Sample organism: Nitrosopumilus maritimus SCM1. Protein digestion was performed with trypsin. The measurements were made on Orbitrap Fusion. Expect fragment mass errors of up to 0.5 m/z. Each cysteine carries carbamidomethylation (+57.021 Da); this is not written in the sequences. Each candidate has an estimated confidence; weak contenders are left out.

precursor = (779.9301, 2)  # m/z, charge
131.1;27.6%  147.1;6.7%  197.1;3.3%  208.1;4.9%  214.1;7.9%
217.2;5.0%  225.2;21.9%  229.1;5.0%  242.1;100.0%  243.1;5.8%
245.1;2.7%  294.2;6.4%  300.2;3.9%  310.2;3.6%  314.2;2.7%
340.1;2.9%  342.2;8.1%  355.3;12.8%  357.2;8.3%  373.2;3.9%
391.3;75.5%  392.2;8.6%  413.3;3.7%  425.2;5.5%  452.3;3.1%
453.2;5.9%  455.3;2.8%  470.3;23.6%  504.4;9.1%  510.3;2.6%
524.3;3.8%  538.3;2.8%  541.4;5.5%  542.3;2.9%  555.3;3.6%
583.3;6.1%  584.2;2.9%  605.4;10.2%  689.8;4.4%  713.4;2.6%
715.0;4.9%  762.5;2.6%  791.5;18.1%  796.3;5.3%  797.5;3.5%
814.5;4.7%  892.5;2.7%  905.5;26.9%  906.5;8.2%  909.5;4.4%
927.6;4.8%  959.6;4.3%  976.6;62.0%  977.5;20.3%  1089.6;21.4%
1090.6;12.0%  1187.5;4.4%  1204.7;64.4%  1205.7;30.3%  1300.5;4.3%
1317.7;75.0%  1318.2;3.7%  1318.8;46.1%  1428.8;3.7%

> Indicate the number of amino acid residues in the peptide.
The peptide is 14 residues long.

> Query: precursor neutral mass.
(m/z − 1.00728) × 2 = 1557.846 Da.

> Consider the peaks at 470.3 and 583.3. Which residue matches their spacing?
That is a gap of 113.0, so it matches leucine or isoleucine (L/I) (residue mass 113.1).

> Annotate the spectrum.
147.1 (y1 +K) | 294.2 (y2 +F) | 391.3 (y3 +P) | 504.4 (y4 +L) | 605.4 (y5 +T) | 791.5 (y7 +GE) | 905.5 (y8 +N) | 976.6 (y9 +A) | 1089.6 (y10 +I) | 1204.7 (y11 +D) | 1317.7 (y12 +I) | 242.1 (b2 +LQ) | 355.3 (b3 +I) | 470.3 (b4 +D) | 583.3 (b5 +I) | 373.2 (y3-H2O) | 959.6 (y9-NH3) | 1187.5 (y11-NH3) | 1428.8 (y13-NH3) | 225.2 (b2-NH3) | 452.3 (b4-H2O) | 453.2 (b4-NH3) | 214.1 (a2) | 555.3 (a5) | 392.2 (y3 13C) | 584.2 (b5 13C) | 906.5 (y8 13C) | 977.5 (y9 13C) | 1090.6 (y10 13C) | 1205.7 (y11 13C)

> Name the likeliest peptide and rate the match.
LQIDIANGETLPFK, probability 99%

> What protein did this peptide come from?
Carbamoyl-phosphate synthase L chain ATP-binding (Nmar_0273, A9A341), residues 311 to 324.

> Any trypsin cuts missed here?
The peptide contains none.

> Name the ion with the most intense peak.
m/z 242.1 corresponds to b2, i.e. the first 2 residues (LQ), charge 1+.